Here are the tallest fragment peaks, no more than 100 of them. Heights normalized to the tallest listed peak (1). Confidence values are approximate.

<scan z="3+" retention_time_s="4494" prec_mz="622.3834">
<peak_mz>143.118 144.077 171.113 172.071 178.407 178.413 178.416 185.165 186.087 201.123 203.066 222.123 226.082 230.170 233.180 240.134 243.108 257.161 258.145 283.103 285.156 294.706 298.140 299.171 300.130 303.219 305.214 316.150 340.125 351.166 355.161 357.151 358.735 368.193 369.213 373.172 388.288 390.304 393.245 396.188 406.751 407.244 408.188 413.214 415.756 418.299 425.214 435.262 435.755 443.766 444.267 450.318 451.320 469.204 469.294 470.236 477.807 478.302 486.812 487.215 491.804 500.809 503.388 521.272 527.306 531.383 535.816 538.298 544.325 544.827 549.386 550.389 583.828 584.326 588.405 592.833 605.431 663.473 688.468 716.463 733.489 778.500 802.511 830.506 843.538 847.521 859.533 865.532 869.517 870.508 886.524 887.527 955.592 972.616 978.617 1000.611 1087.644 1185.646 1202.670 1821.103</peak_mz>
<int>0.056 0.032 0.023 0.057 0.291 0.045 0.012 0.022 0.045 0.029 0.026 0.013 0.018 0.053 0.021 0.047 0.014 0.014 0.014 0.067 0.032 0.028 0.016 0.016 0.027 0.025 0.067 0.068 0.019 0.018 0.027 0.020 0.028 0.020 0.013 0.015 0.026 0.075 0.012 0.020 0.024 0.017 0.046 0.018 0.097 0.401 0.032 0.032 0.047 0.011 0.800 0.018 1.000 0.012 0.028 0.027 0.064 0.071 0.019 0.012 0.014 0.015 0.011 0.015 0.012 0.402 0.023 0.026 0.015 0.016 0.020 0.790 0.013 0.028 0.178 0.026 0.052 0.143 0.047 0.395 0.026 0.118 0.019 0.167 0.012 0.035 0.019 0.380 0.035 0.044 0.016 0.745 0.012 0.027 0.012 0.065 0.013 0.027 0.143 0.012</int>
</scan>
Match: [+304.2071]-ILGQNGISDLVK[+304.2071]
Match confidence: high, 99%
Modifications: a TMTpro tag on the N-terminus and a TMTpro tag on K12
Molecular formula: C71[13C]14H147N17[15N]4O24
Precursor mass error: +0.3 ppm
Explained intensity: 70%
Bonds covered: 11 of 11
Protein match: L-lactate dehydrogenase A chain (LDHA, P00338)
Location: 294-305
Protein's organism: Homo sapiens
Observed mass: 1864.128 Da
Ion assignments: 143.118 is int. LG-CO | 144.077 is int. NG-CO | 171.113 is int. LG | 172.071 is int. NG | 186.087 is int. GQ | 201.123 is int. IS | 203.066 is int. SD | 240.134 is int. GIS-H2O | 243.108 is int. QN | 258.145 is int. GIS | 285.156 is int. NGI | 298.140 is int. ISD-H2O | 299.171 is int. LGQ | 300.130 is int. GQN | 305.214 is tag ion | 316.150 is int. ISD | 357.151 is int. GQNG | 373.172 is int. GISD | 390.304 is a1 | 413.214 is int. LGQN | 418.299 is b1 | 451.320 is y1 | 503.388 is a2 | 531.383 is b2 | 550.389 is y2 | 588.405 is b3 | 663.473 is y3 | 688.468 is a4 | 716.463 is b4 | 778.500 is y4 | 802.511 is a5 | 830.506 is b5 | 847.521 is y5-H2O | 859.533 is a6 | 865.532 is y5 | 869.517 is b6-H2O | 870.508 is b6-NH3 | 887.527 is b6 | 972.616 is a7 | 978.617 is y6 | 1000.611 is b7 | 1087.644 is b8 | 1185.646 is b9-NH3 | 1202.670 is b9

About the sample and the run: Derived from Homo sapiens. Sample details: strain: HCT116; material: cell lysate; extract: soluble fraction after 48-58 °C heat gradient; multiplexed treatments: water control, O-acetyl-ADP-ribose, ADP-ribose, nicotinamide, NAD, AMP (1 mM each). The peptides result from digestion with trypsin. Fragmentation by HCD; spectra measured on Orbitrap Fusion Lumos.